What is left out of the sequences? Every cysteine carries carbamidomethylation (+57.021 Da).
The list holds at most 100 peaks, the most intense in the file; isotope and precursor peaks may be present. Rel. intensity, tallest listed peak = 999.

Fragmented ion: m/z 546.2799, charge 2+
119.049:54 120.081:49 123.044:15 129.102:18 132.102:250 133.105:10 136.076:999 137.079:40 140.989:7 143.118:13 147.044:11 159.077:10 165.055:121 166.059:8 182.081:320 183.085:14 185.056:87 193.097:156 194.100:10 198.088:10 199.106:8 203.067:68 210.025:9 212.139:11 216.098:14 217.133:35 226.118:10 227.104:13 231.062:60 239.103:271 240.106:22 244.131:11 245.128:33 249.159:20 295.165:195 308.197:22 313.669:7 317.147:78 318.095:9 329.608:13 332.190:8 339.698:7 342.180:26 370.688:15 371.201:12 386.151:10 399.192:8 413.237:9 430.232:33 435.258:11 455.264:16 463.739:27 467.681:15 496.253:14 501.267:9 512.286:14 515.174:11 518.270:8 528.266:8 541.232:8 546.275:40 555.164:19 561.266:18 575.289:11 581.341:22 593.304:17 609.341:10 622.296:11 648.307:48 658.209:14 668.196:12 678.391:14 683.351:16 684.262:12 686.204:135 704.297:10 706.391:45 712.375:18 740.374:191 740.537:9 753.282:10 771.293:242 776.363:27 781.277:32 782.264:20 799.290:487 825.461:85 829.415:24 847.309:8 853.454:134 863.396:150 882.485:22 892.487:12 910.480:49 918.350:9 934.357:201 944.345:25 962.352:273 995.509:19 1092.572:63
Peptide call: FPPLGGGGGIGY
Match probability: 99%
PTMs: none
Calculated mass: 1090.5447 Da
Cleavages seen: 8 of 11
Cleavage: one end was not made by the enzyme
Peak identities:
* 136.076 = imm. Y
* 182.081 = y1
* 239.103 = y2
* 740.374 = b9
* 853.454 = b10
* 825.461 = a10
* 120.081 = imm. F
* 910.480 = b11
* 137.079 = imm. Y isotope
* 217.133 = a2
* 245.128 = b2
* 342.180 = b3
* 240.106 = y2 isotope
* 308.197 = internal-PPL
* 882.485 = a11
* 712.375 = a9
* 455.264 = b4
* 683.351 = b8
* 183.085 = y1 isotope
* 512.286 = b5

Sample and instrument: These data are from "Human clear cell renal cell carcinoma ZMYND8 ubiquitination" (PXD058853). Taxon: Homo sapiens. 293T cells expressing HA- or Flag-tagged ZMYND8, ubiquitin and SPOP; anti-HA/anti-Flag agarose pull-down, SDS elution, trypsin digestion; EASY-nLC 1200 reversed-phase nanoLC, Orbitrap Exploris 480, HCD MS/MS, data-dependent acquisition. Conditions of this sample: strain: HEK293T; material: cell lysate immunoprecipitate; genotype: overexpression of tagged ZMYND8, ubiquitin and SPOP. The digestion used trypsin. The software merged each recognised isotope cluster into one peak at charge 1.